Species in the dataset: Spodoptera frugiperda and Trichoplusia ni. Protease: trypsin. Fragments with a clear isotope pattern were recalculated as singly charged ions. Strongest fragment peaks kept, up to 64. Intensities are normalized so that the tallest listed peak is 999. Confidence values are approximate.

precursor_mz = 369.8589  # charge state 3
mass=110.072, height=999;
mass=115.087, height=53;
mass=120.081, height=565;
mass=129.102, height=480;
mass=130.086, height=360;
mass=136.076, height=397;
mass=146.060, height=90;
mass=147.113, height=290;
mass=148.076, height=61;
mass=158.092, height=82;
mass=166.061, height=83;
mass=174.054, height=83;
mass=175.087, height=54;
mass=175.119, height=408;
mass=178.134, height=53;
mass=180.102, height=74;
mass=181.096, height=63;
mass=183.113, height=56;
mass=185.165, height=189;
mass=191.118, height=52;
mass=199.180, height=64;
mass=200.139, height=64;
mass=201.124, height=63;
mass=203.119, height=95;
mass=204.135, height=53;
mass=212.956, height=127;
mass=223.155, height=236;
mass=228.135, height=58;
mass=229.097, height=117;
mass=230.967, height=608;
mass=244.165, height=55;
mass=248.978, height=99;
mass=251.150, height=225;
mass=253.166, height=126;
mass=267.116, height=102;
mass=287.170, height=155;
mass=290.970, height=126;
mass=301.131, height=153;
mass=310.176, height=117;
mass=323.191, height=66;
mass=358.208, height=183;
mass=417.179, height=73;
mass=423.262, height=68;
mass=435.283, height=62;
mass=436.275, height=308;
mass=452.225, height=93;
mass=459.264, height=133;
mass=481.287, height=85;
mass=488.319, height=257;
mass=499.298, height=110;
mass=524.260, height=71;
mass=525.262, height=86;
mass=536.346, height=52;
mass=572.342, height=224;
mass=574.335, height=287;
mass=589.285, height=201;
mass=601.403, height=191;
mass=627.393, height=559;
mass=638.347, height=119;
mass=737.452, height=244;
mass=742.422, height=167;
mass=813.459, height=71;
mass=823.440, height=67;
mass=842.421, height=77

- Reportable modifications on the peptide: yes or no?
  Yes, namely oxidation on M1.

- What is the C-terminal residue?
  K (lysine).

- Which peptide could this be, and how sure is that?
  M[Oxidation]FADLRPGGK
Estimated probability: 0.99
Runners-up: none found

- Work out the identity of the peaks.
  F immonium 120.08, y1-H2O 129.10, y1-NH3 130.09, y1 147.11, y2 204.14, a2 267.12, y4 358.21, b4-CH4SO 417.18, y6 627.39, y7 742.42, y8 813.46

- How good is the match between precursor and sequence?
  Using the theoretical m/z of 369.8587, one obtains an error of +0.5 ppm.

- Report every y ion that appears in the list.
  y1, y2, y4, y6, y7 and y8.

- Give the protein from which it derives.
  RNA methyltransferase (LOC118266925, A0A2H1WLZ8, Spodoptera frugiperda), residues 578 to 587; number of other genes with the same peptide: 1.